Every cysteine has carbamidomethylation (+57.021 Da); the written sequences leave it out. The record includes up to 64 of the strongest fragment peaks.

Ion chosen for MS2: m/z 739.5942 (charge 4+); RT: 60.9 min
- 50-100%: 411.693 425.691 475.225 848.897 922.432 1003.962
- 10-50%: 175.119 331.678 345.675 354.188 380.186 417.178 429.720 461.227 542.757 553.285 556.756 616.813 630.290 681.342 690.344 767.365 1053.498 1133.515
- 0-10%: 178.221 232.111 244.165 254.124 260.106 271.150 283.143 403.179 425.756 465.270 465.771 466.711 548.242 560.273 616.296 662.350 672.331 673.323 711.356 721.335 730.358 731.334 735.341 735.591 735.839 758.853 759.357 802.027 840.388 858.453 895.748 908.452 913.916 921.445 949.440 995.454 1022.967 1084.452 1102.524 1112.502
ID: NRPANHCVYFYGDEISFSCHGIRR
Posterior probability: 99%
Alternatives: nothing close
Modified residues: only the fixed ones | Monoisotopic mass: 2954.3453 Da | Share of listed intensity explained: 73% | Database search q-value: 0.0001 | Order not fixed by the main ion series: N1-R2, P3-N5, G12-D13, E14-I15, S16-R23
Matched peaks:
  1003.962 y16++
  425.691 b7++
  922.432 y15++
  848.897 y14++
  475.225 b8++
  767.365 y13++
  1053.498 y17++
  690.344 b6+
  556.756 b9++
  553.285 b5+
  681.342 y11++
  345.675 b6++
  1133.515 y18++
  175.119 y1+
  630.290 b10++
  417.178 b7-NH3++
  995.454 y16-NH3++
  662.350 a6+
  673.323 b6-NH3+
  232.111 int CV-CO
  254.124 b2-NH3+
  735.839 precursor-NH3++++ 13C2
  672.331 b6-H2O+
  949.440 b8+
  466.711 b8-NH3++
  735.591 precursor-NH3++++ 13C
  735.341 precursor-NH3++++
  271.150 b2+
  1102.524 y9-NH3+
  840.388 y14-NH3++
  560.273 y9++
  731.334 b12-H2O++
  913.916 y15-NH3++
  260.106 int CV
  921.445 a8+
  759.357 y13-NH3++ 13C
  1112.502 b9+
  548.242 b9-NH3++
  758.853 y13-NH3++
  895.748 y22+++

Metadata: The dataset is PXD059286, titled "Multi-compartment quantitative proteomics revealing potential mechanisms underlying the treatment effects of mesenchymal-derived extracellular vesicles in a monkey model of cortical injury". Species: Macaca mulatta. Conditions of this sample: material: depleted plasma; health: cortical injury of primary motor cortex; time: 14 days after injury (before second infusion). The peptides come from proteins digested with trypsin. Note that the data were acquired on Orbitrap Fusion Lumos with HCD fragmentation.